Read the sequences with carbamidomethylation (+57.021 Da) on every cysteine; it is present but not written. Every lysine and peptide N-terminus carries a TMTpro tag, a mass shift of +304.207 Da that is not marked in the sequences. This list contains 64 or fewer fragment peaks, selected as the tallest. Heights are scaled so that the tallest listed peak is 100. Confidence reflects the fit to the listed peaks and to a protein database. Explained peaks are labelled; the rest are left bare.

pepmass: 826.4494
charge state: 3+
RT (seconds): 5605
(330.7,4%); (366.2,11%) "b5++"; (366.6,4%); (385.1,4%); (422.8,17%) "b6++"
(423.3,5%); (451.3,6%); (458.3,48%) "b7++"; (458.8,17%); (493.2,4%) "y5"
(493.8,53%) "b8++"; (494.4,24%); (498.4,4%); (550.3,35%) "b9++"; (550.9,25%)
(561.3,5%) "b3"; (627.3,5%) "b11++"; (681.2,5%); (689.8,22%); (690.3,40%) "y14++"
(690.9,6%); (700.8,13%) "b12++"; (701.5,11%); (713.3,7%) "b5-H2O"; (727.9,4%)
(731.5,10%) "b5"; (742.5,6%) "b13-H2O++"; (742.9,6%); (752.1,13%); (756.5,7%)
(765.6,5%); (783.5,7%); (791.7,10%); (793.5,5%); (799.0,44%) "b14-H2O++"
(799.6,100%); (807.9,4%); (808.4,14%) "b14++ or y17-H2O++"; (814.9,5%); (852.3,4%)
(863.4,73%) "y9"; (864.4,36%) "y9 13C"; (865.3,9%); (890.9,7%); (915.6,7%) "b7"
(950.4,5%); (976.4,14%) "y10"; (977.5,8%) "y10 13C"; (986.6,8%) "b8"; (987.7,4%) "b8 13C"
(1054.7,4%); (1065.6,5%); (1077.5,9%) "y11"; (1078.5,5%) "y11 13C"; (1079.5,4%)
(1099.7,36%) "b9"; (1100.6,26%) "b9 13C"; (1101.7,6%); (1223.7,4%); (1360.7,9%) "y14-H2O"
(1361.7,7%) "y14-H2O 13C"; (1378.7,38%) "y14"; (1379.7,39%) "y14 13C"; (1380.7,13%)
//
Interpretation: AANVALAALPGFTLPGDTSGSSR
Chance of being right: 90%
Other candidates: none close
Formula: C102[13C]7H178N28[15N]2O35; Calculated mass: 2476.3246 Da; Precursor mass error: +0.7 ppm; Matched intensity: 63%; Backbone bonds with an ion: 11 of 22; Source protein: o-succinylbenzoate synthase (KY5_7740, A0A291QMH2); Location: 299-321

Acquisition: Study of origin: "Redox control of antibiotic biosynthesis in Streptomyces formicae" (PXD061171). The material is from Streptomyces formicae. Experimental condition: material: whole-cell biomass; medium: SFM agar; time: 5 days growth. The digest was prepared with trypsin. Which instrument and fragmentation? Orbitrap Eclipse and CID. Fragment tolerance: 0.5 m/z.